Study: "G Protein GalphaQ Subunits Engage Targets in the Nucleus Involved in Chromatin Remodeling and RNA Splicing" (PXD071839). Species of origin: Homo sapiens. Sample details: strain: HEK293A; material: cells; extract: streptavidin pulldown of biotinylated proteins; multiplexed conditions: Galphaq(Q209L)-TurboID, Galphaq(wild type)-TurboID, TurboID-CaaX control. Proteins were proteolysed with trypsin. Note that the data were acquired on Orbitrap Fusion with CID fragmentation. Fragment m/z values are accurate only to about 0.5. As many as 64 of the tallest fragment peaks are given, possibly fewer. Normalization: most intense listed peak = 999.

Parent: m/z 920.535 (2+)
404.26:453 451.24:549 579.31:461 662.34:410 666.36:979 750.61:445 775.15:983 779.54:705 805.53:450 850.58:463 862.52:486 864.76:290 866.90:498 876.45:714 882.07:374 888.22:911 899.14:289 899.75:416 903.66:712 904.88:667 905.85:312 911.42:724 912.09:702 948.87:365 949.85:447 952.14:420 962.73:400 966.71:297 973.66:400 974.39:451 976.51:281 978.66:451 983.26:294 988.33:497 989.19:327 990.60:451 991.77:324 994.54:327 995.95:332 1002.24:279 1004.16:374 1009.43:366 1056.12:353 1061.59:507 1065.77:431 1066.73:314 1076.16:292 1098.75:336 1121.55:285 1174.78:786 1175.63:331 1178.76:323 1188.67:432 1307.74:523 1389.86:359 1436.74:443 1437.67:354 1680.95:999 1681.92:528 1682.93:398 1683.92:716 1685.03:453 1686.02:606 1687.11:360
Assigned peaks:
| m/z | ion |
|---|---|
| 451.24 | y1 |
| 579.31 | y2 |
| 666.36 | y3 |
| 779.54 | y4 |
| 850.58 | y5 |
| 978.66 | y6 |
| 1065.77 | y7 |
| 1178.76 | y8 |
| 1307.74 | y9 |
| 1436.74 | y10 |
| 404.26 | b1 |
| 662.34 | b3 |
| 862.52 | b5 |
| 990.60 | b6 |
| 1061.59 | b7 |
| 1174.78 | b8 |
| 1389.86 | b10 |
| 911.42 | precursor-H2O++ |
| 991.77 | b6 isotope |
| 1066.73 | y7 isotope |
| 1175.63 | b8 isotope |
| 1437.67 | y10 isotope |
Ranking:
* [TMTpro]-VEELSQALSQK[TMTpro], 99%
Modifications: a TMTpro tag on the N-terminus and a TMTpro tag on K11; Intensity explained: 36%; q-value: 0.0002; Protein: Golgin subfamily B member 1 (GOLGB1, Q14789); Protein's organism: Homo sapiens; Measured neutral mass: 1839.055 Da; Stretches of unproven order: none